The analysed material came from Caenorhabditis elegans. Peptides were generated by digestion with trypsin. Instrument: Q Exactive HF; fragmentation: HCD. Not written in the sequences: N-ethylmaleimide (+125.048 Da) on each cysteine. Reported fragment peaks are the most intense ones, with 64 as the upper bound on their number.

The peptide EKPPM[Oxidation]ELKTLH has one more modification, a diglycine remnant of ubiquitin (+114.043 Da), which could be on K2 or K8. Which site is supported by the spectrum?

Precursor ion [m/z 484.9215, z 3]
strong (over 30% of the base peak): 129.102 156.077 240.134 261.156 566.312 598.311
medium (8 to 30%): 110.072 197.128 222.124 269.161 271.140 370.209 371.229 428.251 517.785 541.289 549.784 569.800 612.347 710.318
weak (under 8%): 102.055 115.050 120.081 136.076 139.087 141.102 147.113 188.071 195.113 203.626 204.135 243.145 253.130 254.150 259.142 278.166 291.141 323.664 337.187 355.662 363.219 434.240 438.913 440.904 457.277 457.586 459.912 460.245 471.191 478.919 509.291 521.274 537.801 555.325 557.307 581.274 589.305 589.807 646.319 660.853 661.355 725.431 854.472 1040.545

The modified residue is K8: EKPPM[Oxidation]ELK[GG]TLH. Compatible with y8^2+ at 549.784, y9^2+ at 598.311 and y4 at 612.347: K8. Not compatible: K2.

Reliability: 0.98
Identified fragments:
156.077 y1
269.161 y2
370.209 y3
612.347 y4
725.431 y5
363.219 y5^2+
854.472 y6
549.784 y8^2+
598.311 y9^2+
517.785 y8-CH4SO^2+
566.312 y9-CH4SO^2+
589.305 y9-H2O^2+
240.134 b2-H2O
337.187 b3-H2O
434.240 b4-H2O
581.274 b5-H2O
291.141 b5-H2O^2+
710.318 b6-H2O
355.662 b6-H2O^2+
102.055 a1
478.919 precursor-H2O^3+
195.113 internal PP
457.277 internal LK[GG]T
471.191 internal PPM[Oxidation]E
110.072 Imm-H
589.807 y9-H2O^2+ M+1